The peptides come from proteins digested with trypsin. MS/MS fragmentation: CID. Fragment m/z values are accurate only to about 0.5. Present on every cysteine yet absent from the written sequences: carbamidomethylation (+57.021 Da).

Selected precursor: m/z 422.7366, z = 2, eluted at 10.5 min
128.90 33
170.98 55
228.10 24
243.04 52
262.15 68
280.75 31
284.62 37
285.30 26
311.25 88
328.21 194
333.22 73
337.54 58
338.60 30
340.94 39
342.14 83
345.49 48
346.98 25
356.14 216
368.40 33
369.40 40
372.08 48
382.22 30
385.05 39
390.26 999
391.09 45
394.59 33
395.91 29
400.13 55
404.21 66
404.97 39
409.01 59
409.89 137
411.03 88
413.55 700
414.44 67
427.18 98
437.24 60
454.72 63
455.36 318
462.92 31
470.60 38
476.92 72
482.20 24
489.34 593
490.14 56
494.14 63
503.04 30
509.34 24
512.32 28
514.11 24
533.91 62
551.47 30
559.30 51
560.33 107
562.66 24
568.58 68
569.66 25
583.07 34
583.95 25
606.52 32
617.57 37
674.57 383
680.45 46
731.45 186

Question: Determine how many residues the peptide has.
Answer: Length: 10 residues.

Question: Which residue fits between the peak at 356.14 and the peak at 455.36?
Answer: The observed gap, 99.22, agrees with the residue mass of valine (V), 99.07.

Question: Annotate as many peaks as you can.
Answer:
| m/z | ion |
|---|---|
| 262.15 | y(2) +SR |
| 333.22 | y(3) +A |
| 390.26 | y(4) +G |
| 489.34 | y(5) +V |
| 560.33 | y(6) +A |
| 674.57 | y(8) +GG |
| 731.45 | y(9) +G |
| 228.10 | b(3) +LGG |
| 356.14 | b(5) +GA |
| 455.36 | b(6) +V |
| 512.32 | b(7) +G |
| 437.24 | b(6)-18 |
| 328.21 | a(5) |
| 413.55 | precursor-18^2+ |
| 391.09 | y(4) 13C |

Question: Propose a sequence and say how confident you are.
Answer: LGGGAVGASR - secure

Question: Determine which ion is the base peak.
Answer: Identity of m/z 390.26: y(4) - the last 4 residues (GASR), charge 1+.

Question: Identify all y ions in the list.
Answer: y2, y3, y4, y5, y6, y8 and y9.